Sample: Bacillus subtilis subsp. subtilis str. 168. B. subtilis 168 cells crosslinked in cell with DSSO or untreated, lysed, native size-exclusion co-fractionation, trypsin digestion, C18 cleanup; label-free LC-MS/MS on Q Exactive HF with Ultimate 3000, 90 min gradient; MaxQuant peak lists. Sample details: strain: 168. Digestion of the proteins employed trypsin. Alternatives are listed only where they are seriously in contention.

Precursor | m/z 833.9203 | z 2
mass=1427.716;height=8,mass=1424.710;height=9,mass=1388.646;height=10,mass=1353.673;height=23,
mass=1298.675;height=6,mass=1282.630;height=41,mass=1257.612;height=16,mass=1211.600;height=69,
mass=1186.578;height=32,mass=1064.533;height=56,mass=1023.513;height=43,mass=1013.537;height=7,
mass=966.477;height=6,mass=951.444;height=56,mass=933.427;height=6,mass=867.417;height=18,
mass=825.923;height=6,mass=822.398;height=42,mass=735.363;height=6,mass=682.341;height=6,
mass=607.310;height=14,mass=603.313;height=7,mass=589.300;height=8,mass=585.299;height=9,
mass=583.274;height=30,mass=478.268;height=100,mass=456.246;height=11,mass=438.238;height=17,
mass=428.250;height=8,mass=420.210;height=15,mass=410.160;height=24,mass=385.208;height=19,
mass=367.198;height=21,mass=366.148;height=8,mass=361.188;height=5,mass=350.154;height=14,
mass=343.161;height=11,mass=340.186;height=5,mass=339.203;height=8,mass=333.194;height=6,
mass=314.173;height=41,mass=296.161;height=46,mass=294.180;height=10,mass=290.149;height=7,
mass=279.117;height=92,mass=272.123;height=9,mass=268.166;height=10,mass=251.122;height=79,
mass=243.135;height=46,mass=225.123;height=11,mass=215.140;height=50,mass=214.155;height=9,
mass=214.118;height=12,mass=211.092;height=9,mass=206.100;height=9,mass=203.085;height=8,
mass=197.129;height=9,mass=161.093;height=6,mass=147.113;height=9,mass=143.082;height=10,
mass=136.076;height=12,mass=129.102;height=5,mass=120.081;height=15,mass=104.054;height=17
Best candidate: ELAAAFLESQEPSFK (99%)
Modified residues: none | Elemental formula: C76H115N17O25 | Mass error: +0.6 ppm | Intensity explained: 59% | Cleavages seen: 12 of 14 | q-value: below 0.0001 | From protein: Dynamin-like protein A (dynA, P54159) | Residues: 346-360 | Residues the ladder does not order: E1-L2, P12-S13
Identified fragments:
ion	m/z
immonium F	120.081
y1-H2O	129.102
int AA	143.082
y1	147.113
int AAA	214.118
a2	215.140
b2-H2O	225.123
b2	243.135
int AAF	290.149
y2	294.180
b3-H2O	296.161
b3	314.173
int AAAF	361.188
b4-H2O	367.198
b4	385.208
a5	428.250
b5-H2O	438.238
b5	456.246
y4	478.268
b6-H2O	585.299
y5-H2O	589.300
b6	603.313
y5	607.310
y6	735.363
y7	822.398
y8-H2O	933.427
y8	951.444
y9	1064.533
y10	1211.600
y11	1282.630
y12	1353.673
y13	1424.710